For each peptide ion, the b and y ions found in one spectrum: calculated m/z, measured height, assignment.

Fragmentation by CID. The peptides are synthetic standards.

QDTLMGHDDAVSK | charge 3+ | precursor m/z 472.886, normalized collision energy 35
147.113	0.020 y1
234.145	0.060 y2
244.093	0.030 b2
333.213	0.020 y3
386.185	0.250 y7(2+)
392.176	0.070 b7(2+)
404.250	0.080 y4
414.696	1.000 y8(2+)
449.690	0.020 b8(2+)
458.225	0.020 b4
480.216	0.420 y9(2+)
507.203	0.030 b9(2+)
519.277	0.070 y5
536.758	0.100 y10(2+)
542.722	0.020 b10(2+)
587.282	0.380 y11(2+)
592.256	0.010 b11(2+)
634.304	0.190 y6
635.772	0.100 b12(2+)
644.796	0.050 y12(2+)
771.363	0.010 y7
828.385	0.040 y8

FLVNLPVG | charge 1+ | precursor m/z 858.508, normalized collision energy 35
272.160	0.030 y3
360.228	0.020 b3
385.245	0.020 y4
474.271	0.050 b4
499.287	0.040 y5
587.355	1.000 b5
598.356	0.030 y6
684.408	0.060 b6
711.440	0.020 y7
783.476	0.200 b7

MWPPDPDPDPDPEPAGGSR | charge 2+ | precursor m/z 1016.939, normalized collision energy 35
544.284	0.020 y6
627.260	0.030 b5
770.379	0.150 y8
839.339	0.030 b7
858.379	1.000 y17(2+)
982.459	0.110 y10
1051.419	0.030 b9
1194.539	0.100 y12
1263.499	0.050 b11
1406.618	0.140 y14
1618.698	0.010 y16

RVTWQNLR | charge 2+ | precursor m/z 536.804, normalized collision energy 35
175.119	0.428 y1
256.177	0.095 b2
288.203	0.143 y2
357.224	0.286 b3
393.206	0.095 b6(2+)
402.246	0.095 y3
449.748	0.048 b7(2+)
530.305	0.143 y4
543.304	0.190 b4
671.362	0.667 b5
716.384	0.286 y5
785.405	0.857 b6
817.432	0.905 y6
898.489	0.857 b7
916.500	1.000 y7

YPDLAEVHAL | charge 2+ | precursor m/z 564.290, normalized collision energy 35
203.139	0.040 y2
261.123	0.130 b2
340.198	0.130 y3
376.150	0.150 b3
376.719	0.020 y7(2+)
434.232	0.020 y8(2+)
439.266	0.200 y4
463.224	0.640 b8(2+)
482.759	1.000 y9(2+)
489.234	0.240 b4
498.743	0.920 b9(2+)
568.309	0.020 y5
639.346	0.410 y6
689.314	0.120 b6
752.430	0.150 y7
788.383	0.120 b7
867.457	0.380 y8
925.441	0.110 b8
964.510	0.100 y9
996.479	0.040 b9

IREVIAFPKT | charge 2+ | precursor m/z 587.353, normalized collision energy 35
248.160	0.010 y2
345.213	0.140 y3
415.250	0.010 b7(2+)
463.777	0.010 b8(2+)
492.282	0.040 y4
498.303	0.020 b4
527.824	0.120 b9(2+)
563.319	0.020 y5
611.388	0.050 b5
682.425	0.120 b6
829.493	1.000 b7
1054.641	0.020 b9

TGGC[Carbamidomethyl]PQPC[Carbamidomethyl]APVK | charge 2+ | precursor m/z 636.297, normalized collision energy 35
216.098	0.020 b3
343.234	0.230 y3
376.129	0.270 b4
414.271	0.060 y4
448.737	0.110 y8(2+)
473.181	0.010 b5
528.752	0.110 y9(2+)
557.263	0.230 y10(2+)
574.302	0.020 y5
585.773	0.030 y11(2+)
601.240	0.280 b6
671.354	0.610 y6
698.293	0.020 b7
799.413	0.030 y7
858.323	0.060 b8
896.466	1.000 y8
929.360	0.250 b9
1125.482	0.080 b11